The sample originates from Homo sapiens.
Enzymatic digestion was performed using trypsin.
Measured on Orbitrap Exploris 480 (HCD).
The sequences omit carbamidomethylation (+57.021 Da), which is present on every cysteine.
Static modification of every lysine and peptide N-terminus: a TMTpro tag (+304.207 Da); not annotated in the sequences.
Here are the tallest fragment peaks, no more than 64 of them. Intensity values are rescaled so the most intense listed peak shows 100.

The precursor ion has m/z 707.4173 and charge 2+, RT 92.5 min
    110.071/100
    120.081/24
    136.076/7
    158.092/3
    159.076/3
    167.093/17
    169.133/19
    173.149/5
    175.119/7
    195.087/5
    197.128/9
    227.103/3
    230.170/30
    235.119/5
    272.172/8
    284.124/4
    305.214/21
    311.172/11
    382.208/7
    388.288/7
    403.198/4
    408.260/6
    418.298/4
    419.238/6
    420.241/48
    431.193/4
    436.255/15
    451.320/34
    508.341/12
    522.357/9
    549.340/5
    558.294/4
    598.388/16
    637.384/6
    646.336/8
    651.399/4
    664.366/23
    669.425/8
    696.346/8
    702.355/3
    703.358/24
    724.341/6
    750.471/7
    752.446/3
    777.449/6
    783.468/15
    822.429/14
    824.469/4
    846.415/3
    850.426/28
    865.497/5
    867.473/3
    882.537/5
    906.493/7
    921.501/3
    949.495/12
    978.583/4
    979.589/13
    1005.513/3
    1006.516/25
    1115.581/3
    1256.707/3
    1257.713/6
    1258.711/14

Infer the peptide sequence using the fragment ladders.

Precursor m/z 707.4173, charge 2+, neutral mass 1412.820 Da.

y ions, from the C-terminus, starting at water plus a proton (19.018):
y1 451.320: +432.302 = K(+304.21)
y2 508.341: +57.021 = G
y3 637.384: +129.043 = E
y4 750.471: +113.087 = L/I
y5 865.497: +115.026 = D
y6 978.583: +113.086 = L/I
What remains between the final y ion and the whole peptide (MH+)? 435.24 = M with the terminal +304.21

b series from the N-terminal end, starting value H+ (1.007):
b1 436.255: +435.248 = M with the terminal +304.21
b2 549.340: +113.085 = L/I
b3 664.366: +115.026 = D
b4 777.449: +113.083 = L/I
b5 906.493: +129.044 = E
From: last b ion; to: whole peptide (MH+ - H2O); difference: 489.32 = a mass that would fit G + K(+304.21)

Calculated mass 1412.819 Da; matched peptide MIDIEGK. The mass differences alone cannot distinguish L from I.

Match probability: 99%
Ion assignments: 451.32 = y1, 508.34 = y2, 637.38 = y3, 750.47 = y4, 865.50 = y5, 978.58 = y6, 436.26 = b1, 549.34 = b2, 664.37 = b3, 777.45 = b4, 906.49 = b5, 408.26 = a1, 305.21 = whole tag
Probably mixed in: DPEGFVGHPVNAFK [z=3] - 598.39 = y2, 646.34 = b3, 669.43 = y3, 703.36 = b4, 783.47 = y4, 850.43 = b5, 882.54 = y5, 949.50 = b6, 979.59 = y6, 1006.52 = b7